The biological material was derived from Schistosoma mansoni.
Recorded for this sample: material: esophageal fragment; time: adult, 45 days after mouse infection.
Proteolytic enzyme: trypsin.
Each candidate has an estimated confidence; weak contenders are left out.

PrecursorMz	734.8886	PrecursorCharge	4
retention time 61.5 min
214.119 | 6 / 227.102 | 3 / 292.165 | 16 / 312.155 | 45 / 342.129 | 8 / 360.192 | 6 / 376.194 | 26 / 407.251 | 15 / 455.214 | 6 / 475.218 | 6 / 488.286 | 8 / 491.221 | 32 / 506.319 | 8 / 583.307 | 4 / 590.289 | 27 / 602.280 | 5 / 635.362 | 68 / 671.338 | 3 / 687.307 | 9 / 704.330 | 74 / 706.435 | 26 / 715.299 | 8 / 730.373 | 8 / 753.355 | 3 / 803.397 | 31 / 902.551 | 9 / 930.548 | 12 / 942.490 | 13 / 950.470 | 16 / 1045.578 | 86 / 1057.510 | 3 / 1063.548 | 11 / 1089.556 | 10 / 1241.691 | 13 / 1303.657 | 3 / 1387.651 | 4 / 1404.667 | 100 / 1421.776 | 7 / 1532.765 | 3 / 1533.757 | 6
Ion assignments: 376.194 [y3 +SNR], 491.221 [y4 +D], 590.289 [y5 +V], 704.330 [y6 +N], 803.397 [y7 +V], 950.470 [y8 +F], 1063.548 [y9 +L], 1404.667 [y12 +PED], 1532.765 [y13 +K], 407.251 [b3 +RLH], 506.319 [b4 +V], 635.362 [b5 +E], 930.548 [b8 +VPV], 1045.578 [b9 +D], 1241.691 [b11 +PV], 687.307 [y6-NH3], 1387.651 [y12-NH3], 902.551 [a8], 214.119 [VN internal], 227.102 [PE internal], 292.165 [YK internal], 312.155 [PVD internal], 342.129 [PED internal], 360.192 [PVY internal], 455.214 [PEDL internal], 475.218 [DPVY internal], 488.286 [PVYK internal], 602.280 [PEDLF internal], 671.338 [PVDPVY internal], 1533.757 [y13+i]
Plausible peptides:
1) RLHVEVPVDPVYKPEDLFVNVDSNR | 99%
Molecular formula: C132H206N36O40
Error: +2.1 ppm
Bonds covered: 15 of 24
Source protein: Major egg antigen (A0A5K4F387)
Residues: 268-292
Species: Schistosoma mansoni
Neutral mass: 2935.525 Da
Order not shown by the fragments: R1-H3, V6-V8, P10-V11, P14-D16, S23-R25